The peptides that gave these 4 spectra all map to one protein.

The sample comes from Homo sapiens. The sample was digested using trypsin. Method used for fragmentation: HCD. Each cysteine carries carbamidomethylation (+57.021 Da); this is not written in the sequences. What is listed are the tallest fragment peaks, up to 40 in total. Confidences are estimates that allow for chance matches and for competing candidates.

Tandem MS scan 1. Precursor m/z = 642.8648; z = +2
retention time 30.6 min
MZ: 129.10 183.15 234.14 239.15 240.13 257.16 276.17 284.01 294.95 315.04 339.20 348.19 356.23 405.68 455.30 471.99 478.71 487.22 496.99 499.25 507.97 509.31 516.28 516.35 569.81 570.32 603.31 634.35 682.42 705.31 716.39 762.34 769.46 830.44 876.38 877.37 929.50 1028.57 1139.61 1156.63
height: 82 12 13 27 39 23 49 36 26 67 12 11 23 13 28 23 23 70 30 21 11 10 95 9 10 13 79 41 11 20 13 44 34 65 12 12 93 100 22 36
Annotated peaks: 234.14 (y2 +SK) | 348.19 (y3 +N) | 516.28 (y5 +PA) | 603.31 (y6 +S) | 716.39 (y7 +L) | 830.44 (y8 +N) | 929.50 (y9 +V) | 1028.57 (y10 +V) | 1156.63 (y11 +Q) | 257.16 (b2 +KQ) | 356.23 (b3 +V) | 455.30 (b4 +V) | 682.42 (b6 +NL) | 769.46 (b7 +S) | 569.81 (b11 2+) | 129.10 (y1-H2O) | 499.25 (y5-NH3) | 1139.61 (y11-NH3) | 239.15 (b2-H2O) | 240.13 (b2-NH3) | 339.20 (b3-NH3) | 634.35 (precursor-NH3 2+)
Leading candidate: KQVVNLSPANSK
Posterior probability: 99%

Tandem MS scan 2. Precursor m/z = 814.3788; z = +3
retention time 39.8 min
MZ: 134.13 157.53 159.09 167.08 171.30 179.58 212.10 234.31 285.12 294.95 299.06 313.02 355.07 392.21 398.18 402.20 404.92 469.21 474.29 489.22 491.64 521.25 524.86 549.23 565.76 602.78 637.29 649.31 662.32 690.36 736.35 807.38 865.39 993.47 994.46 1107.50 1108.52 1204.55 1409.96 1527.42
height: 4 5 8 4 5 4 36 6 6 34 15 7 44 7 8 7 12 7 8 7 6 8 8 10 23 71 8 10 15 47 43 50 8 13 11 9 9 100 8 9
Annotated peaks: 392.21 (y4) | 649.31 (y6 +QE) | 736.35 (y7 +S) | 807.38 (y8 +A) | 993.47 (y9 +W) | 1107.50 (y10 +N) | 1204.55 (y11 +P) | 602.78 (y11 2+) | 402.20 (b4) | 549.23 (b5 +M[Oxidation]) | 662.32 (b6 +I) | 285.12 (b3-H2O) | 212.10 (int. PN) | 398.18 (int. PNW) | 469.21 (int. APNW) | 159.09 (W immonium)
Leading candidate: TSNVM[Oxidation]ITSNTTAPNWASQEGTSK
Posterior probability: 99%

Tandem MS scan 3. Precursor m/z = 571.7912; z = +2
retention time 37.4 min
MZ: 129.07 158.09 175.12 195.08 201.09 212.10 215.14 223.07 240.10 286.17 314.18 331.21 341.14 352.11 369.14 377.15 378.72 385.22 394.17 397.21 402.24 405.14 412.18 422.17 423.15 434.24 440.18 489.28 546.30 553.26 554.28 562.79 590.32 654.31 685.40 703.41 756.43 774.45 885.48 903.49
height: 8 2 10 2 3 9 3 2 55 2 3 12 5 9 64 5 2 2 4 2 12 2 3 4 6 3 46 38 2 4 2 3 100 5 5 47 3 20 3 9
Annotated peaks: 175.12 (y1 +R) | 331.21 (y3 +GV) | 402.24 (y4 +A) | 489.28 (y5 +S) | 590.32 (y6 +T) | 703.41 (y7 +L) | 774.45 (y8 +A) | 903.49 (y9 +E) | 240.10 (b2 +[Gln->pyro-Glu]-QQ) | 369.14 (b3 +E) | 440.18 (b4 +A) | 553.26 (b5 +L) | 654.31 (b6 +T) | 158.09 (y1-NH3) | 314.18 (y3-NH3) | 385.22 (y4-NH3) | 685.40 (y7-H2O) | 756.43 (y8-H2O) | 378.72 (y8-H2O 2+) | 885.48 (y9-H2O) | 223.07 (b2-NH3) | 352.11 (b3-NH3) | 422.17 (b4-H2O) | 423.15 (b4-NH3) | 212.10 (a2) | 341.14 (a3) | 412.18 (a4) | 562.79 (precursor-H2O 2+) | 129.07 (int. AG) | 201.09 (int. EA) | 215.14 (int. LT) | 286.17 (int. ALT)
Leading candidate: [Gln->pyro-Glu]-QQEALTSAGVR
Posterior probability: 99%

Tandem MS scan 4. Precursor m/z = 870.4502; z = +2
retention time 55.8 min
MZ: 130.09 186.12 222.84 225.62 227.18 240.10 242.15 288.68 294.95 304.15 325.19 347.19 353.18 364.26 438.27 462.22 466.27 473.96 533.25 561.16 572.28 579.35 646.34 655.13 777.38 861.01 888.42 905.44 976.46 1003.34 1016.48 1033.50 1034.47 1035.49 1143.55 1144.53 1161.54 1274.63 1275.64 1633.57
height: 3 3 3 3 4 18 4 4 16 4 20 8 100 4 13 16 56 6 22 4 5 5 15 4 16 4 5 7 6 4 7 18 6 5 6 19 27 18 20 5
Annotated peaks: 347.19 (y3 +AEK) | 462.22 (y4 +D) | 533.25 (y5 +A) | 646.34 (y6 +L) | 777.38 (y7 +M) | 905.44 (y8 +Q) | 1033.50 (y9 +Q) | 1161.54 (y10 +Q) | 1274.63 (y11 +L) | 240.10 (b2 +[Gln->pyro-Glu]-QQ) | 353.18 (b3 +L) | 466.27 (b4 +L) | 579.35 (b5 +L) | 130.09 (y1-NH3) | 888.42 (y8-NH3) | 1016.48 (y9-NH3) | 1143.55 (y10-H2O) | 1144.53 (y10-NH3) | 572.28 (y10-H2O 2+) | 325.19 (a3) | 438.27 (a4) | 227.18 (int. LL) | 242.15 (int. QL) | 1275.64 (y11 iso1)
Leading candidate: [Gln->pyro-Glu]-QQLLLQQQMLADAEK
Posterior probability: 99%

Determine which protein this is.
Mastermind-like protein 2 (MAML2, Q8IZL2).

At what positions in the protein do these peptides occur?
KQVVNLSPANSK (179-190), QQLLLQQQMLADAEK (769-783), TSNVMITSNTTAPNWASQEGTSK (952-974), QQEALTSAGVR (975-985).

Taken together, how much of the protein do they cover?
Covered residues: 61/1156 (5%).